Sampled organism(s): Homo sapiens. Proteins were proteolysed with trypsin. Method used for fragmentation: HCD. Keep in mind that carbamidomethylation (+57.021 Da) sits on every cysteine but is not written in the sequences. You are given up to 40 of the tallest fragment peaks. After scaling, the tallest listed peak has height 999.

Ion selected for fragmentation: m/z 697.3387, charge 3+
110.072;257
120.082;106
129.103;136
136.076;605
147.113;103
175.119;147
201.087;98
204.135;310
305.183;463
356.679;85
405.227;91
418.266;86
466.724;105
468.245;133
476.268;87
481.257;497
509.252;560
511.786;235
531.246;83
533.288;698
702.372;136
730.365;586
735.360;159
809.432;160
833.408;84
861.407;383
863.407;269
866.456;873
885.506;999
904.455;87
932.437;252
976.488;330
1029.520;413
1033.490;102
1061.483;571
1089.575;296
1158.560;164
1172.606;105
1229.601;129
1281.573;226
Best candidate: RWGGSSVMAEYGLYGAMVR 0.99
Modifications: none
Theoretical neutral mass: 2088.9874 Da
Explained intensity: 54%
Bonds covered: 10 of 18
Taxon: Homo sapiens
Measured neutral mass: 2088.994 Da
Residues the ladder does not order: R1-V7, L13-Y14, M17-V18
Marked peaks:
* 136.076 = Y immonium
* 175.119 = y1
* 201.087 = int. AE
* 356.679 = b7-H2O^2+
* 405.227 = y3
* 466.724 = b9^2+
* 476.268 = y4
* 531.246 = b10^2+
* 533.288 = y5
* 702.372 = a7
* 730.365 = b7
* 809.432 = y7
* 833.408 = a8
* 861.407 = b8
* 866.456 = y8
* 932.437 = b9
* 1029.520 = y9
* 1033.490 = a10
* 1061.483 = b10
* 1158.560 = y10
* 1229.601 = y11
* 1281.573 = b12